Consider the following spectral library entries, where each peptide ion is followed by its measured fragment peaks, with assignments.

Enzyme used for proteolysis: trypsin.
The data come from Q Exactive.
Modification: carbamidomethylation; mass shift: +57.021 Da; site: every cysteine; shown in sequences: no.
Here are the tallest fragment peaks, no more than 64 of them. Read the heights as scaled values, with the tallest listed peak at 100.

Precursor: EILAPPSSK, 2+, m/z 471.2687
67.895 (4)
70.066 (30) Imm-P
75.056 (3)
84.063 (19)
86.097 (100) Imm-L/I
89.060 (6)
102.055 (7) a1
115.087 (2)
120.080 (16)
129.089 (23)
133.086 (8)
136.076 (8)
141.065 (4)
143.118 (4)
143.156 (17)
147.112 (3) y1
155.081 (3)
157.134 (7) internal-LA-CO
158.092 (3)
169.109 (11)
170.117 (3)
173.085 (2)
173.092 (3)
175.119 (10)
177.108 (3)
185.128 (5) internal-LA
187.144 (3)
195.113 (6) internal-PP
195.185 (3)
197.128 (20)
201.117 (2)
201.136 (3)
204.134 (2)
215.139 (54) a2
223.167 (3)
225.123 (6) b2-H2O
227.175 (2) internal-IL
234.144 (2) y2
238.082 (10)
240.134 (5)
243.135 (17) b2
246.156 (2)
251.103 (3)
253.166 (4)
281.196 (6)
282.145 (4) internal-PPS
295.104 (7)
302.112 (3)
310.212 (3)
311.172 (4)
313.114 (3)
338.207 (18) b3-H2O
356.218 (3) b3
369.177 (3) internal-PPSS
387.187 (16)
400.219 (2) y4-H2O
418.229 (18) y4
485.283 (16)
497.272 (9) y5-H2O
515.282 (89) y5
586.320 (15) y6
641.346 (3)
656.354 (10)
699.402 (6) y7
Est. probability: 99%

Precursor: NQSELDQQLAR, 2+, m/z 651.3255
115.062 (25)
120.081 (15)
129.057 (27)
129.102 (39)
131.071 (48)
132.077 (58)
136.075 (21)
147.112 (13)
149.081 (38)
158.092 (13) y1-NH3
159.095 (16)
167.089 (10)
169.095 (8)
175.119 (36) y1
183.075 (12)
187.103 (15)
197.096 (9)
198.088 (11)
201.103 (13)
201.128 (15)
203.104 (8)
205.106 (15)
209.056 (19)
214.119 (37)
223.117 (17)
225.115 (14)
226.082 (46) b2-NH3
228.134 (9)
243.109 (43) b2
244.165 (10)
246.156 (23) y2
259.162 (13)
272.124 (14)
295.103 (11)
296.088 (8)
297.155 (8)
315.172 (9)
320.160 (8)
327.203 (10)
329.145 (13)
330.139 (8) b3
333.192 (12)
343.161 (9)
359.240 (15) y3
424.145 (10)
481.249 (9)
487.299 (13) y4
598.331 (10) y5-NH3
603.325 (30)
615.357 (54) y5
623.243 (10)
730.384 (52) y6
731.419 (16)
843.468 (55) y7
873.430 (20)
889.455 (11)
903.470 (14)
972.512 (40) y8
974.504 (20)
1041.531 (9) y9-H2O
1059.544 (100) y9
1087.587 (15)
1169.590 (8) y10-H2O
1201.633 (8)
Est. probability: 99%

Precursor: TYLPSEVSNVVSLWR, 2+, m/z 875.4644
123.080 (4)
129.102 (8)
130.085 (3)
136.076 (9) Imm-Y
143.118 (6)
157.097 (5) internal-PS-CO
167.081 (7) internal-PS-H2O
175.119 (19) y1
183.149 (7) internal-LP-CO
185.092 (10) internal-PS
187.108 (7) internal-VS
199.180 (5)
200.104 (7)
201.124 (5) internal-SL
211.143 (5) internal-LP
212.103 (3)
229.154 (6)
237.123 (64) a2
256.202 (3)
259.168 (4)
265.118 (39) b2
265.165 (4)
271.140 (12)
284.162 (4)
296.125 (5) internal-PSE-H2O
314.135 (15) internal-PSE
316.152 (4) internal-SEV
336.228 (7)
359.182 (4)
361.198 (4) y2
370.208 (7)
385.207 (8)
413.203 (9) internal-PSEV
459.220 (3)
470.260 (4)
474.284 (6) y3
485.282 (16)
515.318 (3)
561.315 (13) y4
582.302 (6)
660.382 (24) y5
674.362 (4)
686.862 (8) y12(2+)
689.371 (7)
713.347 (4)
743.403 (6) y13(2+)
759.450 (12) y6
776.407 (11)
847.443 (11)
873.417 (4)
873.490 (22) y7
918.481 (14)
960.526 (51) y8
1059.591 (30) y9
1126.605 (5)
1188.634 (16) y10
1257.665 (4) y11-H2O
1275.671 (28) y11
1278.645 (6)
1343.061 (4)
1354.714 (5) y12-H2O
1372.722 (100) y12
1379.742 (4)
1485.797 (6) y13
Est. probability: 99%

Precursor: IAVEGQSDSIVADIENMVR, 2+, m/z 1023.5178
156.247 (10)
159.081 (13)
159.201 (12)
169.115 (27)
175.119 (41) y1
185.143 (74)
185.166 (8) internal-IV-CO
186.087 (10) internal-GQ
189.427 (12)
197.885 (11)
199.182 (12)
213.159 (24) internal-IV
215.138 (12)
226.702 (10)
227.175 (13)
228.134 (17)
229.118 (24) internal-VE
233.190 (57)
244.093 (12) internal-EN
296.198 (43)
314.207 (18)
317.747 (14)
339.167 (23) internal-IEN-H2O
357.177 (15) internal-IEN
366.308 (12)
369.247 (11)
371.230 (14) internal-SIVA
383.265 (14)
424.257 (13)
427.292 (18)
442.276 (22)
452.250 (15) b5-H2O
485.283 (25)
515.332 (16)
551.319 (18)
556.318 (22)
586.330 (22)
692.330 (18)
693.377 (38)
729.329 (17)
761.396 (57) y6
776.403 (20)
781.333 (14)
858.687 (16)
876.423 (58) y7
920.133 (15)
937.439 (21)
947.458 (78) y8
1046.529 (100) y9
1052.480 (20)
1159.611 (37) y10
1165.553 (20)
1246.648 (49) y11
1264.637 (17)
1361.667 (69) y12
1448.701 (92) y13
1491.760 (34)
1633.782 (62) y15
1650.675 (14)
Est. probability: 98%